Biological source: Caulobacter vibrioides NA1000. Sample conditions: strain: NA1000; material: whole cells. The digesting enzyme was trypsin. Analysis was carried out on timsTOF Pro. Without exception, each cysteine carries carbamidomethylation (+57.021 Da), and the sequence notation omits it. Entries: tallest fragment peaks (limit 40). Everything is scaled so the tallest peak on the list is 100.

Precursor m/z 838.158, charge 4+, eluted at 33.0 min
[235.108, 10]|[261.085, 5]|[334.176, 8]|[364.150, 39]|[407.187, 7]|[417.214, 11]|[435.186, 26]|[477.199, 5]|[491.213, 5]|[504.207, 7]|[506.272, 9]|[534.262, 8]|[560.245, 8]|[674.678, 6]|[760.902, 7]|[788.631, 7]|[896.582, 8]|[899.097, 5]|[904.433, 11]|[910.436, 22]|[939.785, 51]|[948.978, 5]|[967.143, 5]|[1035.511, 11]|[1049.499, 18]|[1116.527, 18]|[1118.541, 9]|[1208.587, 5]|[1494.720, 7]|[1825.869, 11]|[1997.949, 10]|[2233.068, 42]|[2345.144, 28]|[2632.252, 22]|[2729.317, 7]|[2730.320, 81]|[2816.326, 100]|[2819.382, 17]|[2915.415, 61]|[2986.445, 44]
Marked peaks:
m/z 2816.326: y26
m/z 2915.415: y27
m/z 2986.445: y28
m/z 364.150: b3
m/z 2345.144: y21
m/z 435.186: b4
m/z 2632.252: y24
m/z 910.436: y25^3
m/z 1116.527: y20^2
m/z 1825.869: y16
m/z 1997.949: y18
m/z 235.108: int. YA
m/z 1118.541: b11
m/z 534.262: b5
m/z 334.176: int. YAV
m/z 2729.317: y25
m/z 1208.587: y22^2
Candidates, best first:
  AEYAVSPDTAIYATATGNKKDYDTNVATQDR (prob. 90%)
PTMs: none
Formula: C143H221N39O54
Monoisotopic mass: 3348.5746 Da
Matched intensity: 56%
Backbone bonds with an ion: 10 of 30
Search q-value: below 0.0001
From protein: Beta-barrel porin type 2 (CCNA_00162, A0A0H3C3X1)
Measured neutral mass: 3348.603 Da